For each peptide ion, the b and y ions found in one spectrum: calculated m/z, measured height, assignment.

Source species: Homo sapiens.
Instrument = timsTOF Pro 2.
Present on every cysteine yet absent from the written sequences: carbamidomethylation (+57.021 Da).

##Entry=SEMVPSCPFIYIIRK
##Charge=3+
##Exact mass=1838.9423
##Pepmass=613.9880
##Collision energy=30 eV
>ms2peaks
217.082 14 <b2+>
348.122 19 <b3+>
403.268 11 <y6++>
447.191 10 <b4+>
529.382 7 <y4+>
605.344 12 <y9++>
648.860 13 <y10++>
692.445 17 <y5+>
697.387 100 <y11++>
746.921 25 <y12++>
805.529 6 <y6+>
812.441 12 <y13++>
847.426 11 <b14++>
952.598 6 <y7+>
1035.427 1 <b9+>
1049.651 11 <y8+>
1209.681 6 <y9+>
1393.766 9 <y11+>

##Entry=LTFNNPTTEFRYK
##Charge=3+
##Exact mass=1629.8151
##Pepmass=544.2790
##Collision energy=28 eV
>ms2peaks
466.277 62 <y3+>
476.250 66 <b4+>
521.272 93 <y8++>
578.293 67 <y9++>
590.293 34 <b5+>
613.346 66 <y4+>
635.315 58 <y10++>
708.849 65 <y11++>
742.388 53 <y5+>
759.373 47 <y12++>
843.436 36 <y6+>
944.484 56 <y7+>
1041.536 91 <y8+>
1155.579 100 <y9+>
1269.622 44 <y10+>

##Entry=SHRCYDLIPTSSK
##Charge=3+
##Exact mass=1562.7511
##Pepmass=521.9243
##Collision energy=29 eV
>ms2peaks
321.177 30 <y3+>
352.650 31 <b5++>
410.164 42 <b6++>
422.225 34 <y4+>
466.706 21 <b7++>
519.277 100 <y5+>
523.248 23 <b8++>
541.230 27 <b4+>
622.298 29 <b10++>
632.361 23 <y6+>
670.337 28 <y11++>
709.330 25 <b12++>
745.445 26 <y7+>
819.320 23 <b6+>
860.472 18 <y8+>
932.404 18 <b7+>
1045.488 38 <b8+>

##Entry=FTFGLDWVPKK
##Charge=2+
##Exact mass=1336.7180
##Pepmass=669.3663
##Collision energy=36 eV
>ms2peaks
249.123 70 <b2+>
275.208 54 <y2+>
372.261 100 <y3+>
471.329 26 <y4+>
566.297 30 <b5+>
657.408 41 <y5+>
681.324 23 <b6+>
772.435 33 <y6+>
867.404 38 <b7+>
885.519 68 <y7+>
942.541 67 <y8+>
966.472 31 <b8+>
1089.609 70 <y9+>
1190.657 5 <y10+>

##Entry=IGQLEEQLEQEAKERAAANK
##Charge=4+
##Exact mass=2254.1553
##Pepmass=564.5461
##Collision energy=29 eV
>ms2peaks
261.156 25 <y2+>
299.171 29 <b3+>
332.193 38 <y3+>
380.209 17 <y7++>
412.255 39 <b4+>
444.257 19 <y8++>
474.267 27 <y5+>
479.775 48 <y9++>
541.298 17 <b5+>
544.296 21 <y10++>
608.326 83 <y11++>
630.368 15 <y6+>
670.341 17 <b6+>
672.847 20 <y12++>
729.389 45 <y13++>
759.411 13 <y7+>
793.418 47 <y14++>
798.399 40 <b7+>
813.404 24 <b14++>
857.940 32 <y15++>
887.506 10 <y8+>
911.483 22 <b8+>
922.461 100 <y16++>
926.974 11 <b16++>
958.543 12 <y9+>
962.492 23 <b17++>
979.003 26 <y17++>
998.011 29 <b18++>
1040.526 8 <b9+>
1087.585 9 <y10+>
1168.584 11 <b10+>
1344.687 8 <y12+>

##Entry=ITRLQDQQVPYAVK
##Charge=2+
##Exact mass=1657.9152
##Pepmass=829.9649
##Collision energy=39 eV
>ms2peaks
317.218 42 <y3+>
577.334 45 <y5+>
676.403 38 <y6+>
727.410 56 <b6+>
804.461 40 <y7+>
855.468 30 <b7+>
932.520 36 <y8+>
983.527 19 <b8+>
1082.595 100 <b9+>
1413.749 5 <b12+>

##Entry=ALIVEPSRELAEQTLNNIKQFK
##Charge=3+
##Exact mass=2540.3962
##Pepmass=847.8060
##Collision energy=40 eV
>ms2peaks
298.213 40 <b3+>
389.235 67 <y6++>
397.281 51 <b4+>
422.240 36 <y3+>
498.280 51 <b9++>
502.798 48 <y8++>
526.324 39 <b5+>
550.335 68 <y4+>
553.322 58 <y9++>
590.340 63 <b11++>
617.351 49 <y10++>
623.376 18 <b6+>
654.862 50 <b12++>
663.419 27 <y5+>
681.872 53 <y11++>
717.391 39 <y12++>
718.891 48 <b13++>
769.415 100 <b14++>
773.933 9 <y13++>
777.462 32 <y6+>
825.957 42 <b15++>
866.509 45 <b8+>
891.505 81 <y7+>
916.505 39 <y15++>
960.021 56 <y16++>
995.552 26 <b9+>
996.542 52 <b18++>
1004.589 57 <y8+>
1008.547 39 <y17++>
1073.069 74 <y18++>
1105.636 42 <y9+>
1122.603 46 <y19++>
1124.618 26 <b20++>
1179.145 45 <y20++>
1179.673 55 <b11+>
1198.153 26 <b21++>
1233.695 11 <y10+>
1235.687 37 <y21++>
1308.716 53 <b12+>
1362.738 45 <y11+>
1433.775 19 <y12+>
1436.774 22 <b13+>
1537.822 34 <b14+>

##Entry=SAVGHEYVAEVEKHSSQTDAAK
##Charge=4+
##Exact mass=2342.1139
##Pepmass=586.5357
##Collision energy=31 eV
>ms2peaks
289.187 53 <y3+>
291.138 90 <b6++>
372.669 66 <b7++>
404.214 100 <y4+>
422.203 79 <b8++>
452.225 66 <b5+>
457.722 63 <b9++>
472.725 77 <y9++>
505.262 17 <y5+>
581.268 53 <b6+>
601.294 69 <y11++>
633.320 71 <y6+>
650.828 50 <y12++>
715.350 26 <y13++>
720.352 23 <y7+>
744.331 57 <b7+>
750.868 76 <y14++>
768.876 56 <b14++>
800.402 99 <y15++>
807.384 38 <y8+>
843.400 54 <b8+>
881.934 59 <y16++>
914.437 31 <b9+>
944.443 92 <y9+>
946.455 51 <y17++>
970.461 46 <b18++>
1043.479 39 <b10+>
1043.495 21 <y19++>
1063.493 15 <b20++>
1072.538 32 <y10+>

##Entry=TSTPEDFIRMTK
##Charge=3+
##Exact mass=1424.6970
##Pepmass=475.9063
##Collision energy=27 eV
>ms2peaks
398.231 25 <y6++>
455.744 2 <y7++>
516.230 12 <b5+>
535.302 12 <y4+>
568.792 100 <y9++>
619.316 13 <y10++>
648.386 15 <y5+>
662.832 20 <y11++>
795.455 17 <y6+>
910.482 12 <y7+>
1039.524 13 <y8+>
1136.577 25 <y9+>